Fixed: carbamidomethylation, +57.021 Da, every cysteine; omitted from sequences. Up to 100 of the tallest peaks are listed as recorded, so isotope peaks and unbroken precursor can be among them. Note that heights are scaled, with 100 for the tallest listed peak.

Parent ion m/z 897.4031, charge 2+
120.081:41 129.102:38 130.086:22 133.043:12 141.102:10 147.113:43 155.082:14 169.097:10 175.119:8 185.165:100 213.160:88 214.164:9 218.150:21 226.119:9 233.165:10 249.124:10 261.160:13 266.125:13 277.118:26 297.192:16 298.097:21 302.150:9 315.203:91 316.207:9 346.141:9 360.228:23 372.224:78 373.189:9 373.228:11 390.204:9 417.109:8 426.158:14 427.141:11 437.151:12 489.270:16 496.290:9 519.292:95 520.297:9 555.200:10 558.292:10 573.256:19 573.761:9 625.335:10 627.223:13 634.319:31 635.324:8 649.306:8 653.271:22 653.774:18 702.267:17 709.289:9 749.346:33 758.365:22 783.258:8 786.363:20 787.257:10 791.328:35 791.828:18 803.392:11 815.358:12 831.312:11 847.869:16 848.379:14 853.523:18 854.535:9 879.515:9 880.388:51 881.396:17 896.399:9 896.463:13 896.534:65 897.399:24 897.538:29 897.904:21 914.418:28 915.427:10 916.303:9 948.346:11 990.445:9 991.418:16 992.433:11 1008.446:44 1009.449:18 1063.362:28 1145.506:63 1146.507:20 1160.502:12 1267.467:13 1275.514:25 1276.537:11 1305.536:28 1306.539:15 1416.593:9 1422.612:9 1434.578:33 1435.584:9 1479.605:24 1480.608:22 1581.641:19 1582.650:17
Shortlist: {"VLFECHQMDDFGPAK": "99%"}
PTMs: only the fixed ones | Elemental formula: C79H116N20O24S2 | Calculated monoisotopic mass: 1792.7913 Da | Precursor mass error: +0.2 ppm | Explained intensity: 80% | Backbone bonds with an ion: 14 of 14 | From protein: Uncharacterized protein KIAA0513 (KIAA0513, O60268) | Location: 165-179 | Precursor neutral mass: 1792.792 Da | Stretches of unproven order: none
Fragment assignments: 185.165 = a2; 519.292 = y5; 315.203 = y3; 213.160 = b2; 372.224 = y4; 1145.506 = y10; 880.388 = y8; 1008.446 = y9; 147.113 = y1; 120.081 = immonium F; 129.102 = y1-H2O; 791.328 = y13++; 749.346 = y7; 1434.578 = y12; 634.319 = y6; 1305.536 = y11; 914.418 = b7; 277.118 = int(FE); 1275.514 = b10; 1479.605 = b12; 897.399 = precursor++; 360.228 = b3; 653.271 = y11++; 1480.608 = b12 isotope; 758.365 = a6; 130.086 = y1-NH3; 298.097 = int(CH); 897.904 = precursor++ isotope; 218.150 = y2; 786.363 = b6; 1146.507 = y10 isotope; 573.256 = y10++; 1581.641 = y13; 791.828 = y13++ isotope; 1009.449 = y9 isotope; 653.774 = y11++ isotope; 881.396 = y8 isotope; 1582.650 = y13 isotope; 297.192 = y3-H2O; 489.270 = b4; 991.418 = y9-NH3; 847.869 = y14++; 1306.539 = y11 isotope; 155.082 = int(GP); 426.158 = int(CHQ); 261.160 = int(LF); 266.125 = int(HQ); 133.043 = immonium C(cam); 437.151 = int(FEC); 373.228 = y4 isotope; 427.141 = int(ECH); 141.102 = int(PA-CO); 169.097 = int(PA); 915.427 = b7 isotope; 249.124 = int(FE-CO); 555.200 = int(ECHQ); 233.165 = int(LF-CO); 390.204 = int(LFE); 373.189 = int(FGPA); 573.761 = y10++ isotope; 1435.584 = y12 isotope; 316.207 = y3 isotope; 226.119 = int(GPA); 520.297 = y5 isotope; 214.164 = b2 isotope; 302.150 = int(FGP); 649.306 = b5; 635.324 = y6 isotope

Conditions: Sample species: Homo sapiens. Sample conditions: clinical group: histologically normal; time: adult; material: monocytes; extract: basic reversed-phase peptide fractionation; method: basic reversed-phase fractionation, LTQ Orbitrap Elite; fraction: 15. Dissociation method: HCD.